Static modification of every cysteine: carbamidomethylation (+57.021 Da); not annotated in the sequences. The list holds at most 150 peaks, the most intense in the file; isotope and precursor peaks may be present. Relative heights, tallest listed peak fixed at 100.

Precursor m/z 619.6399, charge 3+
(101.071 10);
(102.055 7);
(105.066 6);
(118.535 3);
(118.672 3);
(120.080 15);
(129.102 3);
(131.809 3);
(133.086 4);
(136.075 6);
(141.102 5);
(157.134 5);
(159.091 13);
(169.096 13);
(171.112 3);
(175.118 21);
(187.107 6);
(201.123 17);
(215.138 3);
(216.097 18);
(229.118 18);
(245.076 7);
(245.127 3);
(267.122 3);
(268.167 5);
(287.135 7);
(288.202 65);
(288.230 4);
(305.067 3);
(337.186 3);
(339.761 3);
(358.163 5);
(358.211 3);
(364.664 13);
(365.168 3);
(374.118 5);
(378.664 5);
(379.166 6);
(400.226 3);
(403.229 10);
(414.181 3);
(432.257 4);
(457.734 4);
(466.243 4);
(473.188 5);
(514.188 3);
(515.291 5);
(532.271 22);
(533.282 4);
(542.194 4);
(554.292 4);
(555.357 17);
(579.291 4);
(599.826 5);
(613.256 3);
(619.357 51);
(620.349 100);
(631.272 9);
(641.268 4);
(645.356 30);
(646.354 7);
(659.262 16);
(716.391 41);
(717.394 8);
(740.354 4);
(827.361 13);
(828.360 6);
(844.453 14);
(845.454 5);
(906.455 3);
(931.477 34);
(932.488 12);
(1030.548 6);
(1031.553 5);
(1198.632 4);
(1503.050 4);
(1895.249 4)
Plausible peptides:
* VEEDWPAVSQALEDIR, 0.99
Calculated monoisotopic mass: 1855.8952 Da | Intensity explained: 60% | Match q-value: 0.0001 | Observed mass: 1855.898 Da | Residues the ladder does not order: V1-E2, P6-A7
Matched peaks:
y2	288.202
y6	716.391
y8	931.477
y5	645.356
y4	532.271
y1	175.118
b2	229.118
int. SQ	216.097
a2	201.123
b5	659.262
y7	844.453
Imm-W	159.091
int. PA	169.096
b7	827.361
y8 M+1	932.488
Imm-Q	101.071
y3	403.229
a5	631.272
y6 M+1	717.394
Imm-E	102.055
y5 M+1	646.354
int. SQA	287.135
int. ED	245.076
y9	1030.548
int. VS	187.107
b7 M+1	828.360
int. PAV	268.167
y11++	599.826
b3	358.163
b4	473.188
y7 M+1	845.454
y9 M+1	1031.553
int. PA-CO	141.102
int. EED	374.118
int. PAVSQA	554.292
y11	1198.632
y8-NH3++	457.734
y8++	466.243
int. AV	171.112

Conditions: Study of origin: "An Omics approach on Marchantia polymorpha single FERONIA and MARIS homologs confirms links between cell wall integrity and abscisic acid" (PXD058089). Sample source (organism): Marchantia polymorpha. Recorded for this sample: run type: fraction series; material: thallus with rhizoids; pooled conditions: Tak-1, Tak-2, Mpfer-1, Mpmri-1; extract: strong cation exchange fractionation; fraction: SCX fraction 6. Digestion protease: trypsin. Instrument: Q Exactive Plus, HCD.